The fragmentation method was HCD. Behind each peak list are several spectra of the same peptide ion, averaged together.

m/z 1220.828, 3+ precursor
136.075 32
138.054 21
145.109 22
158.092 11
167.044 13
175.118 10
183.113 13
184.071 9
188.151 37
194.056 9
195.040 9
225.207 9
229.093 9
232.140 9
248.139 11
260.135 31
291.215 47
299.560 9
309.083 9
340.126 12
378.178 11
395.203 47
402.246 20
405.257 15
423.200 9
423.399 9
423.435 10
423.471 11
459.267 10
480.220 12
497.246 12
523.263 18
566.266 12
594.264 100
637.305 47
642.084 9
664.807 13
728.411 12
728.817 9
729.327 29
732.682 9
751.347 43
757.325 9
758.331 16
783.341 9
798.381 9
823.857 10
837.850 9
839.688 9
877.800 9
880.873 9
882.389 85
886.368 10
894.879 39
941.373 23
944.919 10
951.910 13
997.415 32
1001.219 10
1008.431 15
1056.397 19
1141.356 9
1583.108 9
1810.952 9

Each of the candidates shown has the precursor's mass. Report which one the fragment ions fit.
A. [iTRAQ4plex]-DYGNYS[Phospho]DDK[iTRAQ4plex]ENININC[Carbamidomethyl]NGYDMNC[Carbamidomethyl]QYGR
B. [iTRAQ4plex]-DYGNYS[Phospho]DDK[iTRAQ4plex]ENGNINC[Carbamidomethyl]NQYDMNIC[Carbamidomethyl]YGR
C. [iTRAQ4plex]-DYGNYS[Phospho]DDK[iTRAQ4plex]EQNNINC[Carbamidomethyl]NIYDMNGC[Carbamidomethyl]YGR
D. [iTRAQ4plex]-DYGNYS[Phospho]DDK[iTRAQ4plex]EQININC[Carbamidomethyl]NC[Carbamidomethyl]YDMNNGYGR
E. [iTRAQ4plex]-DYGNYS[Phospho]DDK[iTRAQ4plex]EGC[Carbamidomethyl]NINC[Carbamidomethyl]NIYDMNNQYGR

Selected: E, [iTRAQ4plex]-DYGNYS[Phospho]DDK[iTRAQ4plex]EGC[Carbamidomethyl]NINC[Carbamidomethyl]NIYDMNNQYGR.

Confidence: 99%
Fragment annotation: 175.12 y1, 232.14 y2, 395.20 y3, 523.26 y4, 637.31 y5, 751.35 y6, 882.39 y7, 997.42 y8, 260.14 b1, 423.20 b2, 480.22 b3, 594.26 b4, 757.33 b5, 158.09 y1-NH3, 378.18 y3-NH3, 941.37 b7-H3PO4, 1056.40 b8-H3PO4, 664.81 b9-H3PO4++, 729.33 b10-H3PO4++, 837.85 b12-H3PO4++, 894.88 b13-H3PO4++, 1008.43 b15-H3PO4++, 566.27 a4, 229.09 int. NN, 402.25 int. K[iTRAQ4plex]E, 459.27 int. K[iTRAQ4plex]EG, 136.08 immonium Y, 145.11 cleaved tag